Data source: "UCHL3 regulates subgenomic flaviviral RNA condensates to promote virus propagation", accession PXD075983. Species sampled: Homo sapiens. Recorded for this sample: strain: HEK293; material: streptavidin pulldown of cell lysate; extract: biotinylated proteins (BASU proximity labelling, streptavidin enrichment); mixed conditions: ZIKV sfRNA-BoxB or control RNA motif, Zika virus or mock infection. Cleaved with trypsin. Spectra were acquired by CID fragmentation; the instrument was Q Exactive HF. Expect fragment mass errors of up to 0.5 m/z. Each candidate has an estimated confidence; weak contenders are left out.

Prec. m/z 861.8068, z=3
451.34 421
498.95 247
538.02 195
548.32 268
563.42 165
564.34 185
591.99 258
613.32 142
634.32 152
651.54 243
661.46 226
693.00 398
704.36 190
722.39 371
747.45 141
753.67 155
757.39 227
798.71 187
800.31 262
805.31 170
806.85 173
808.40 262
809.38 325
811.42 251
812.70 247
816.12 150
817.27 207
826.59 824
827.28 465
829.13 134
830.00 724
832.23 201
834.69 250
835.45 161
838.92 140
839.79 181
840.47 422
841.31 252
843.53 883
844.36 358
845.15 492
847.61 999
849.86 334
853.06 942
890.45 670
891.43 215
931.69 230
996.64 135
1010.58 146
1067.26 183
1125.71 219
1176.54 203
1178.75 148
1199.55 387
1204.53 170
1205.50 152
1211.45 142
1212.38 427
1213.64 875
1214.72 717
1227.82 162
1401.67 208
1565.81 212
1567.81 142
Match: [TMTpro]-NESSPAPPDSDADK[TMTpro]LK[TMTpro] - confident, 99%
Mods: a TMTpro tag on the N-terminus, a TMTpro tag on K14 and a TMTpro tag on K16; Molecular formula: C93[13C]21H186N22[15N]6O38; Monoisotopic mass: 2582.4009 Da; Precursor mass error: -0.9 ppm; Intensity explained: 25%; Protein match: Nonsense-mediated mRNA decay factor SMG8 (SMG8, Q8ND04); Observed mass: 2582.399 Da; Order not shown by the fragments: N1-E2, P5-A6, P7-D9, S10-D11, A12-D13
Marked peaks:
y10++	847.61
b6	890.45
y1	451.34
b9	1199.55
b4	722.39
b2	548.32
y3++	498.95
y12++	931.69
b6 isotope	891.43
b11	1401.67
b4-H2O	704.36
y2	564.34
b15++	1067.26
b14++	1010.58
y3	996.64